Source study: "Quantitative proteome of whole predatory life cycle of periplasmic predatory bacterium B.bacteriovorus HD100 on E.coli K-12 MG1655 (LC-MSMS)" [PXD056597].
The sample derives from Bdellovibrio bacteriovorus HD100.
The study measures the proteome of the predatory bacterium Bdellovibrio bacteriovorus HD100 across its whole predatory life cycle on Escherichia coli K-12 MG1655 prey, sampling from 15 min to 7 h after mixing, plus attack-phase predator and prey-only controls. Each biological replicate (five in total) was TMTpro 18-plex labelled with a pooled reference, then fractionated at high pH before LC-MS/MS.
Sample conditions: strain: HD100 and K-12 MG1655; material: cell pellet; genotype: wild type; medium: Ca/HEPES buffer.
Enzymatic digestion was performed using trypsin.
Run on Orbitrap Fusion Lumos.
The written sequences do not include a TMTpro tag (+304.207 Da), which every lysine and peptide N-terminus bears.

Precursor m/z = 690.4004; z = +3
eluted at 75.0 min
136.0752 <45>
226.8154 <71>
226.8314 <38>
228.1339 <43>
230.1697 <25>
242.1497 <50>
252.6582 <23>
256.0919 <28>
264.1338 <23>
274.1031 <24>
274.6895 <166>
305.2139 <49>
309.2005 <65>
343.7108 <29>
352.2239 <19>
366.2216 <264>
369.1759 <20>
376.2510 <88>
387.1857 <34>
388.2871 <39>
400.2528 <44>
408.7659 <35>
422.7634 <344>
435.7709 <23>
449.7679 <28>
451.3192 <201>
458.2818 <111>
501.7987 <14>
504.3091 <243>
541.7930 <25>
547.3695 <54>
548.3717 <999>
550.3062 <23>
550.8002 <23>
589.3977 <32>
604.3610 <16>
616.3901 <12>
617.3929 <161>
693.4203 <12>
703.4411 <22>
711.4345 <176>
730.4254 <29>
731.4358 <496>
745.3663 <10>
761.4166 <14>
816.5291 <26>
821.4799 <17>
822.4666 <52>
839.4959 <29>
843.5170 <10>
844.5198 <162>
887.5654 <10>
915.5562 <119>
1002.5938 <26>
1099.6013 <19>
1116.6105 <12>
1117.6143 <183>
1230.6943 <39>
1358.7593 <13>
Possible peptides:
1. AQLNLASDLQYPK (confidence 0.99)
PTMs: only the fixed ones | Precursor mass error: -1.0 ppm | Explained intensity: 71% | Protein: Organic solvent tolerance protein (ostA, Q6MLA3) | Organism: Bdellovibrio bacteriovorus
Annotated peaks:
136.0752 <45> [Y immonium]
226.8154 <71> [unassigned]
226.8314 <38> [unassigned]
228.1339 <43> [LN internal]
230.1697 <25> [unassigned]
242.1497 <50> [QL internal]
252.6582 <23> [unassigned]
256.0919 <28> [ASD-H2O internal]
264.1338 <23> [unassigned]
274.1031 <24> [ASD internal]
274.6895 <166> [y2++]
305.2139 <49> [cleaved tag]
309.2005 <65> [unassigned]
343.7108 <29> [unassigned]
352.2239 <19> [unassigned]
366.2216 <264> [unassigned]
369.1759 <20> [unassigned]
376.2510 <88> [b1]
387.1857 <34> [LASD internal]
388.2871 <39> [unassigned]
400.2528 <44> [unassigned]
408.7659 <35> [unassigned]
422.7634 <344> [unassigned]
435.7709 <23> [unassigned]
449.7679 <28> [unassigned]
451.3192 <201> [y1]
458.2818 <111> [unassigned]
501.7987 <14> [unassigned]
504.3091 <243> [b2]
541.7930 <25> [unassigned]
547.3695 <54> [unassigned]
548.3717 <999> [y2]
550.3062 <23> [unassigned]
550.8002 <23> [unassigned]
589.3977 <32> [a3]
604.3610 <16> [unassigned]
616.3901 <12> [unassigned]
617.3929 <161> [b3]
693.4203 <12> [y3-H2O]
703.4411 <22> [a4]
711.4345 <176> [y3]
730.4254 <29> [unassigned]
731.4358 <496> [b4]
745.3663 <10> [unassigned]
761.4166 <14> [unassigned]
816.5291 <26> [a5]
821.4799 <17> [y4-H2O]
822.4666 <52> [y4-NH3]
839.4959 <29> [y4]
843.5170 <10> [unassigned]
844.5198 <162> [b5]
887.5654 <10> [a6]
915.5562 <119> [b6]
1002.5938 <26> [b7]
1099.6013 <19> [b8-H2O]
1116.6105 <12> [unassigned]
1117.6143 <183> [b8]
1230.6943 <39> [b9]
1358.7593 <13> [b10]